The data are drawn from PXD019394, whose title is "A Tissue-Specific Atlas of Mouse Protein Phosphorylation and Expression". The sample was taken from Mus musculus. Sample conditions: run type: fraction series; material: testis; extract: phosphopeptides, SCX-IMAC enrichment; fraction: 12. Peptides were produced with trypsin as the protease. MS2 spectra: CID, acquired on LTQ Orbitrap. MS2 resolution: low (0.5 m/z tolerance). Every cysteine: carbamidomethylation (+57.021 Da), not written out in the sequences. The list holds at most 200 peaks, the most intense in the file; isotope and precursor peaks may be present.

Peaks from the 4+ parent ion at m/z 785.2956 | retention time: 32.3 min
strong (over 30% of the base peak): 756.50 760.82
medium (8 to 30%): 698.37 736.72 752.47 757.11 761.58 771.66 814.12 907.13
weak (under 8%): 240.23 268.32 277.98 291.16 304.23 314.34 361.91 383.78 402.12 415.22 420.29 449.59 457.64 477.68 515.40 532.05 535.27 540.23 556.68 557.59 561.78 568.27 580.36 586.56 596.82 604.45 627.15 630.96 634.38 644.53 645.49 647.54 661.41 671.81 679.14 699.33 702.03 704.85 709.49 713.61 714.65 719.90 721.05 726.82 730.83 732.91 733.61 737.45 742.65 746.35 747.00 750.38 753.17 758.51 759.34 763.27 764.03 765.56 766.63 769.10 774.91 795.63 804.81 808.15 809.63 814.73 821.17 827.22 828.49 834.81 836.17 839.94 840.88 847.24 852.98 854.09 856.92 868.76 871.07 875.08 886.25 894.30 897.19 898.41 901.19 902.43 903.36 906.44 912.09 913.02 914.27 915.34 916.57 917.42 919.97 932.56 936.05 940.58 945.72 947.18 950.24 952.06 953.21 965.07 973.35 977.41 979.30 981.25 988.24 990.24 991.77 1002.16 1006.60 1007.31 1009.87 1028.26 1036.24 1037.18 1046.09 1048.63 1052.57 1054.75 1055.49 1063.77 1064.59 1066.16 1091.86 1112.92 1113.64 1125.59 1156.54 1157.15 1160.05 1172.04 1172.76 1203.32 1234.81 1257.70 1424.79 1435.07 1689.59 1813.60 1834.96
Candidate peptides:
1. ANEGKKETWDTAEEDS[+79.9663]GT[+79.9663]DSEYDESGK | 50%
2. ANEGKKET[+79.9663]WDT[+79.9663]AEEDSGTDSEYDESGK | 20%
3. ANEGKKETWDTAEEDS[+79.9663]GTDS[+79.9663]EYDESGK | 10%
Same sequence; the site is what is uncertain.
Measured neutral mass: 3137.153 Da
Identified fragments, taking the likeliest candidate:
| m/z | ion |
|---|---|
| 760.82 | prec-H3PO4++++ |
| 771.66 | b20+++ |
| 698.37 | y6+ |
| 736.72 | b19-H2O+++ or b19-NH3+++ |
| 757.11 | b7+ |
| 907.13 | b23+++ |
| 535.27 | y5+ |
| 836.17 | b22-H3PO4+++ |
| 699.33 | y6+ iso1 |
| 827.22 | y7+ |
| 852.98 | b15++ |
| 1424.79 | b24++ |
| 634.38 | y11++ |
| 1006.60 | b18-H3PO4++ |